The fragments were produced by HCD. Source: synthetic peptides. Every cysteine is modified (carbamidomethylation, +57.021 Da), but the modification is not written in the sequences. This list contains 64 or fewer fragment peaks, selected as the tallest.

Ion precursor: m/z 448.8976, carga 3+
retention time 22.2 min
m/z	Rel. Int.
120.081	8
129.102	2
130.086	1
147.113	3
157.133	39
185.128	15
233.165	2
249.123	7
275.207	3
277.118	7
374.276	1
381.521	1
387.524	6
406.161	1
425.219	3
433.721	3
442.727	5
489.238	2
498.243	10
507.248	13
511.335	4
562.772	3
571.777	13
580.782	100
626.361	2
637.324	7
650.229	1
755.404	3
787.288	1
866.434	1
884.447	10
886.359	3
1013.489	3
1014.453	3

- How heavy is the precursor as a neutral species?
  Take the m/z, subtract 1.00728, multiply what remains by 3, and you get 1343.671 Da.

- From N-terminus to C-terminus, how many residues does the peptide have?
  11 residues long.

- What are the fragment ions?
  * 147.113 = y1
* 275.207 = y2
* 374.276 = y3
* 511.335 = y4
* 626.361 = y5
* 755.404 = y6
* 884.447 = y7
* 442.727 = y7^2+
* 1013.489 = y8
* 507.248 = y8^2+
* 580.782 = y9^2+
* 387.524 = y9^3+
* 637.324 = y10^2+
* 425.219 = y10^3+
* 185.128 = b2
* 129.102 = y1-H2O
* 130.086 = y1-NH3
* 866.434 = y7-H2O
* 433.721 = y7-H2O^2+
* 498.243 = y8-H2O^2+
* 571.777 = y9-H2O^2+
* 157.133 = a2
* 249.123 = int(FE-CO)
* 277.118 = int(FE)
* 406.161 = int(FEE)
* 120.081 = immonium F

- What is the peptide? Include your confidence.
  ALFEEEDHVKK
ID confidence: 99%